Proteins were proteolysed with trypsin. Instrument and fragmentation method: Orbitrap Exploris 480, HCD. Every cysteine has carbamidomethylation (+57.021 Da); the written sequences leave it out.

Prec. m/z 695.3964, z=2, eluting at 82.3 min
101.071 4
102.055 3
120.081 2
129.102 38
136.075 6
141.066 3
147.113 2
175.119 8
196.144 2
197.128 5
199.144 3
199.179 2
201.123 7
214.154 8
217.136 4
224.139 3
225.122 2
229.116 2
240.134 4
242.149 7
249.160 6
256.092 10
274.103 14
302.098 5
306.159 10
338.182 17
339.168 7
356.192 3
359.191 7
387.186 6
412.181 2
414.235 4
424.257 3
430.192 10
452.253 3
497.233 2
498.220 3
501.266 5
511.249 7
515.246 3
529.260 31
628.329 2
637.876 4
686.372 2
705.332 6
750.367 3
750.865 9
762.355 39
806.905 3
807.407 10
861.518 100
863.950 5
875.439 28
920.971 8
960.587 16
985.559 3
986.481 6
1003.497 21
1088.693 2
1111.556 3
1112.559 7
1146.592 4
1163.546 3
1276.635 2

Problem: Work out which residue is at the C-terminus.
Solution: Arginine (R)

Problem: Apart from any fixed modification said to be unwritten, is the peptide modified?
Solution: Nope.

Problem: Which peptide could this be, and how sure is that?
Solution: DGEKVPVTLLYR, 90%

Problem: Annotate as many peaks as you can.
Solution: [(175.119, "y1+ +R"), (338.182, "y2+ +Y"), (861.518, "y7+"), (960.587, "y8+ +V"), (637.876, "y11++ +GEK"), (302.098, "b3+ +DGE"), (430.192, "b4+ +K"), (529.260, "b5+ +V"), (412.181, "b4-H2O+"), (511.249, "b5-H2O+"), (274.103, "a3+"), (501.266, "a5+"), (197.128, "internal-VP"), (201.123, "internal-VT"), (414.235, "internal-GEKV"), (102.055, "imm. E"), (136.075, "imm. Y")]
Probably co-isolated: GTDIQLGGNLDMR (2+), giving y2+ 306.159, b4+ 387.186, b5+ 515.246, b6+ 628.329, y6+ 705.332, y7+ 762.355, y8+ 875.439, y9+ 1003.497